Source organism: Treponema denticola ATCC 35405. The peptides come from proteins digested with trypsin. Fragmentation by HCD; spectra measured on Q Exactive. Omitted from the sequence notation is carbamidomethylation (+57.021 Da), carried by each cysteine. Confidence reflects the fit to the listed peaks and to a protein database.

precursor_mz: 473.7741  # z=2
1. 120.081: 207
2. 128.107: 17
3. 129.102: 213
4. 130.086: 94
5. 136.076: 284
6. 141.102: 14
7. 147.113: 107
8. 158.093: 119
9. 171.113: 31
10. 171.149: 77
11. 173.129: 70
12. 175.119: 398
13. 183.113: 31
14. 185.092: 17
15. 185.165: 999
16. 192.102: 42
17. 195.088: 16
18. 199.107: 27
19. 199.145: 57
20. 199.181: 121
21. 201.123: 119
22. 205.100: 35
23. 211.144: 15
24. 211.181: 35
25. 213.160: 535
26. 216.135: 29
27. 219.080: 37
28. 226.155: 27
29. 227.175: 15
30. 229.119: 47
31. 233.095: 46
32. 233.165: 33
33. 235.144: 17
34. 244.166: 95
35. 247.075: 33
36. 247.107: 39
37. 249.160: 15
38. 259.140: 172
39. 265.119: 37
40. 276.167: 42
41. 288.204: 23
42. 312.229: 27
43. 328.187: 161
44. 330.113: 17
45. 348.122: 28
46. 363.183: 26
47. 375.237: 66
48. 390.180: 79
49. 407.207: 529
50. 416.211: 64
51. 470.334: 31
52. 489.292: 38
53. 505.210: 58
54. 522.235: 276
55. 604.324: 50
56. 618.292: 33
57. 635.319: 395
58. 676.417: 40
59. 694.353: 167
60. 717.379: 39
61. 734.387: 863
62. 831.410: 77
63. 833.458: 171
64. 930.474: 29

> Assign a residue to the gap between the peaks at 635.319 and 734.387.
The residue matching the gap of 99.068 is valine (V), residue mass 99.068.

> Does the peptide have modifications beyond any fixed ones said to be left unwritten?
The answer is no.

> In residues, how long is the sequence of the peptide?
A total of 8 residues.

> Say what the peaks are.
| m/z | ion |
|---|---|
| 175.119 | y(1) |
| 276.167 | y(2) |
| 407.207 | y(3) |
| 522.235 | y(4) |
| 635.319 | y(5) |
| 734.387 | y(6) |
| 833.458 | y(7) |
| 213.160 | b(2) |
| 312.229 | b(3) |
| 158.093 | y(1)-NH3 |
| 259.140 | y(2)-NH3 |
| 390.180 | y(3)-NH3 |
| 505.210 | y(4)-NH3 |
| 618.292 | y(5)-NH3 |
| 185.165 | a(2) |
| 171.149 | int VV-CO |
| 199.145 | int VV |
| 201.123 | int LD-CO |
| 205.100 | int MT-CO |
| 219.080 | int DM-CO |
| 229.119 | int LD |
| 233.095 | int MT |
| 247.075 | int DM |
| 328.187 | int VLD |
| 330.113 | int DMT-H2O |
| 348.122 | int DMT |

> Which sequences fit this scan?
IVVLDMTR
Confidence: high
Other possibilities: none

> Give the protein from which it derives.
Peptidase A2 domain-containing protein (TDE_2520, Q73JW7), residues 238 to 245; the same sequence is also encoded elsewhere (other genes: 1).

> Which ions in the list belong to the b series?
b2 and b3.

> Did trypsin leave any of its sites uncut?
No missed sites.